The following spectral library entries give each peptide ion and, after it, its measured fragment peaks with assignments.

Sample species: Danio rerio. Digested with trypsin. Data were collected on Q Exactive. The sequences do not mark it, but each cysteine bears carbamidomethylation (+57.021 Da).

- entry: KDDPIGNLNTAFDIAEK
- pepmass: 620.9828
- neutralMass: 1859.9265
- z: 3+
mz[129.10]=0.667[y1-H2O+] mz[130.09]=0.281[y1-NH3+] mz[136.08]=0.133 mz[140.07]=0.122 mz[147.11]=0.413[y1+] mz[159.08]=0.109
mz[173.09]=0.095[internal-TA] mz[173.13]=1.000 mz[183.11]=0.092 mz[183.15]=0.204[internal-PI-CO] mz[185.13]=0.091[internal-IA] mz[187.07]=0.161
mz[187.11]=0.125 mz[197.13]=0.110 mz[199.18]=0.101 mz[201.12]=0.422 mz[203.10]=0.275 mz[204.13]=0.094
mz[211.14]=0.101[internal-PI] mz[215.14]=0.163 mz[216.10]=0.098[internal-NT] mz[228.13]=0.126[internal-NL] mz[231.10]=0.196 mz[240.13]=0.161
mz[258.14]=0.189[y2-H2O+] mz[263.10]=0.121[internal-FD] mz[276.15]=0.154[y2+] mz[300.15]=0.136[internal-DIA] mz[313.15]=0.095 mz[315.13]=0.119
mz[330.17]=0.144[y3-NH3+] mz[334.14]=0.100[internal-AFD] mz[341.15]=0.112[b3-H2O+] mz[347.19]=0.340[y3+] mz[359.16]=0.250[b3+] mz[376.18]=0.094[internal-FDI]
mz[441.24]=0.127 mz[459.26]=0.423 mz[460.28]=0.279[y4+] mz[569.29]=0.220[b5+] mz[572.34]=0.098 mz[575.30]=0.303[y5+]
mz[626.31]=0.166[b6+] mz[711.39]=0.250 mz[722.37]=0.657[y6+] mz[723.33]=0.405[b7-NH3+] mz[740.36]=0.377[b7+] mz[767.93]=0.103
mz[793.41]=0.360[y7+] mz[807.44]=0.105 mz[832.45]=0.245 mz[836.41]=0.106[b8-NH3+] mz[850.44]=0.251 mz[853.44]=0.122[b8+]
mz[894.46]=0.213[y8+] mz[898.48]=0.091 mz[963.53]=0.183 mz[967.49]=0.093[b9+] mz[974.51]=0.095 mz[990.48]=0.105[y9-H2O+]
mz[991.48]=0.165[y9-NH3+] mz[1008.50]=0.158[y9+] mz[1092.57]=0.378 mz[1205.65]=0.156
Probability correct: 95%

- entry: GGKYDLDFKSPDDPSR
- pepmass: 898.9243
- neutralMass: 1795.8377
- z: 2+
mz[129.10]=0.407 mz[130.09]=0.047 mz[136.06]=0.039 mz[136.07]=0.057[Y immonium] mz[147.11]=0.072 mz[175.12]=0.190[y1+]
mz[181.06]=0.070 mz[187.11]=0.040 mz[217.51]=0.094 mz[233.13]=0.043 mz[242.15]=0.052 mz[243.14]=0.045[b3+]
mz[249.10]=0.052 mz[260.19]=0.036 mz[262.08]=0.046 mz[276.17]=0.049 mz[308.09]=0.138 mz[341.19]=0.047[y3-H2O+]
mz[359.20]=1.000[y3+] mz[388.19]=0.044[b4-H2O+] mz[406.20]=0.094[b4+] mz[412.16]=0.062 mz[444.27]=0.057 mz[474.23]=0.142[y4+]
mz[521.24]=0.133[b5+] mz[577.27]=0.040 mz[628.23]=0.056 mz[628.84]=0.040 mz[634.31]=0.092[b6+] mz[640.27]=0.167
mz[656.29]=0.044 mz[669.28]=0.038[y6-NH3+] mz[686.31]=0.167[y6+] mz[707.34]=0.040 mz[749.35]=0.129[b7+] mz[757.85]=0.047
mz[767.35]=0.062 mz[773.34]=0.241[y7+] mz[777.85]=0.044[y13++] mz[834.43]=0.062 mz[835.45]=0.275 mz[878.41]=0.038[b8-H2O+]
mz[880.41]=0.084 mz[889.91]=0.108[p-H2O++] mz[896.40]=0.104[b8+] mz[901.44]=0.128[y8+] mz[902.42]=0.038 mz[940.47]=0.040
mz[1024.50]=0.083[b9+] mz[1048.50]=0.234[y9+] mz[1111.51]=0.065 mz[1126.54]=0.045 mz[1163.53]=0.161[y10+] mz[1209.55]=0.043
mz[1274.58]=0.040 mz[1276.62]=0.123[y11+] mz[1277.61]=0.046 mz[1323.60]=0.052[b12+] mz[1346.62]=0.043 mz[1391.61]=0.070
mz[1420.62]=0.042[b13-H2O+] mz[1438.65]=0.172[b13+] mz[1468.68]=0.066 mz[1554.68]=0.091
Probability correct: 99%

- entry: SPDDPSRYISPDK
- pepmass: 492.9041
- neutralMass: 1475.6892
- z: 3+
mz[102.06]=0.089 mz[110.07]=0.169 mz[120.08]=0.404 mz[129.07]=0.052 mz[129.10]=0.247[y1-H2O+] mz[130.09]=0.139[y1-NH3+]
mz[136.08]=0.206[Y immonium] mz[143.12]=0.040 mz[147.11]=0.235[y1+] mz[157.10]=0.139[a2+] mz[157.13]=0.050 mz[161.09]=0.069
mz[166.16]=0.091 mz[173.09]=0.052 mz[173.13]=0.162 mz[175.12]=0.134 mz[185.09]=0.109[b2+] mz[189.09]=0.067
mz[197.13]=0.142 mz[199.18]=0.093 mz[201.12]=0.100 mz[213.09]=0.094 mz[215.14]=0.160 mz[225.12]=0.043
mz[243.13]=0.130 mz[262.14]=0.052[y2+] mz[267.03]=0.067 mz[283.14]=0.078 mz[284.05]=0.131 mz[298.20]=1.000
mz[309.12]=0.055 mz[327.13]=0.083 mz[328.11]=0.063[internal-PDD] mz[347.13]=0.042 mz[359.19]=0.106[y3+] mz[406.22]=0.063
mz[416.26]=0.108 mz[446.22]=0.039[y4+] mz[452.23]=0.047 mz[463.89]=0.083[y12+++] mz[501.27]=0.073 mz[516.25]=0.057
mz[529.34]=0.118 mz[531.78]=0.281[y9++] mz[543.28]=0.047 mz[575.80]=0.049 mz[589.29]=0.081[y10++] mz[626.31]=0.057
mz[638.29]=0.070[y11-NH3++] mz[642.41]=0.129 mz[643.39]=0.038 mz[646.81]=0.150[y11++] mz[666.33]=0.049 mz[674.38]=0.064
mz[683.33]=0.163 mz[695.33]=0.039[y12++] mz[699.41]=0.075 mz[700.42]=0.156 mz[704.37]=0.071[internal-PSRYIS] mz[743.36]=0.074
mz[796.41]=0.087 mz[811.44]=0.062 mz[916.45]=0.084 mz[934.42]=0.040
Probability correct: 99%

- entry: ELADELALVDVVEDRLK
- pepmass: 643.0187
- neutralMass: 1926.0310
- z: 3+
mz[136.08]=0.117 mz[141.07]=0.143 mz[147.11]=0.124[y1+] mz[157.13]=0.169[internal-LA-CO] mz[170.12]=0.075 mz[175.12]=0.271
mz[183.11]=0.079 mz[185.13]=0.236[internal-LA] mz[185.16]=0.122 mz[187.07]=0.242[internal-AD] mz[187.11]=0.094 mz[197.13]=0.472
mz[199.11]=0.069 mz[199.18]=0.139 mz[201.12]=0.253[internal-VE-CO] mz[202.11]=0.089 mz[215.14]=0.945[a2+] mz[225.12]=0.160[b2-H2O+]
mz[229.12]=0.155[internal-VE] mz[243.13]=0.303[b2+] mz[245.08]=0.381[internal-DE] mz[268.16]=0.079 mz[283.12]=0.241 mz[296.16]=0.163[b3-H2O+]
mz[298.10]=0.073[internal-ADE-H2O] mz[298.21]=0.103[internal-LAL] mz[300.15]=0.076[internal-LAD] mz[314.17]=0.177[b3+] mz[316.11]=0.289[internal-ADE] mz[328.19]=0.078[internal-LVD]
mz[358.16]=0.248[internal-DEL] mz[365.18]=0.103 mz[383.19]=0.104 mz[411.19]=0.209[b4-H2O+] mz[416.29]=0.190[y3+] mz[429.20]=0.277[b4+]
mz[437.21]=0.156 mz[477.71]=0.072 mz[486.72]=0.345 mz[500.24]=0.146 mz[531.32]=0.206[y4+] mz[536.80]=0.142[y9++]
mz[542.28]=0.096 mz[550.30]=0.127 mz[593.35]=0.166[y10++] mz[613.32]=0.096 mz[628.86]=0.298[y11++] mz[631.34]=0.074
mz[660.37]=0.288[y5+] mz[665.35]=0.114 mz[685.40]=0.152[y12++] mz[749.92]=0.078[y13++] mz[750.42]=0.102[y13++ isotope] mz[759.43]=0.478[y6+]
mz[807.44]=0.108[y14++] mz[843.46]=0.104 mz[858.50]=0.439[y7+] mz[928.50]=0.101 mz[944.51]=0.074 mz[956.51]=0.087[y8-NH3+]
mz[973.53]=1.000[y8+] mz[1072.60]=0.680[y9+] mz[1185.68]=0.351[y10+] mz[1256.72]=0.224[y11+]
Probability correct: 99%